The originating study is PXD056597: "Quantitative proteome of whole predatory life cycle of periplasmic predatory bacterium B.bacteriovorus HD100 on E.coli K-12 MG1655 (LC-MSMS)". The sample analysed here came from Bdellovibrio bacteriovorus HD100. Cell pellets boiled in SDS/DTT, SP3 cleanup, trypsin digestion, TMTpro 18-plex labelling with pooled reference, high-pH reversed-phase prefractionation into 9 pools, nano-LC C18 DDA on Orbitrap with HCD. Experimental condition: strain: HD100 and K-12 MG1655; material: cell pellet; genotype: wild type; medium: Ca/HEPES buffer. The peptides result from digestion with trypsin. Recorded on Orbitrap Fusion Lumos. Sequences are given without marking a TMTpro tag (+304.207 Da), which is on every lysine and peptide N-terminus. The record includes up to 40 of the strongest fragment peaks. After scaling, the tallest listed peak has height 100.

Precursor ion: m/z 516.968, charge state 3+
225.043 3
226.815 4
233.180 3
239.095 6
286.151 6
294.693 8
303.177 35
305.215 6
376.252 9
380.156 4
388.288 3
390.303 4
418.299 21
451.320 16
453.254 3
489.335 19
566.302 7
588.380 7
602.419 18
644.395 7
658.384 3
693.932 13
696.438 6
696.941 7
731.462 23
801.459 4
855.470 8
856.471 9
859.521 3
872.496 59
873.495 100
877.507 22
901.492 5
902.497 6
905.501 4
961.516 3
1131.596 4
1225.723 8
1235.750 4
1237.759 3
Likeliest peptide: LPETTDHK [98%]
Modified residues: only the fixed ones | Molecular formula: C56[13C]14H115N13[15N]4O21 | Share of listed intensity explained: 19% | Bond coverage: 4 of 7 | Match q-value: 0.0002 | Source protein: ABC-type transport system, permease component (Bd0342, Q6MQW1) | Neutral mass: 1547.882 Da
Fragment ions: 451.32 is y1 | 588.38 is y2 | 294.69 is y2^2 | 905.50 is y5 | 453.25 is y5^2 | 1131.60 is y7 | 566.30 is y7^2 | 418.30 is b1 | 644.40 is b3 | 961.52 is b6 | 390.30 is a1 | 305.22 is tag ion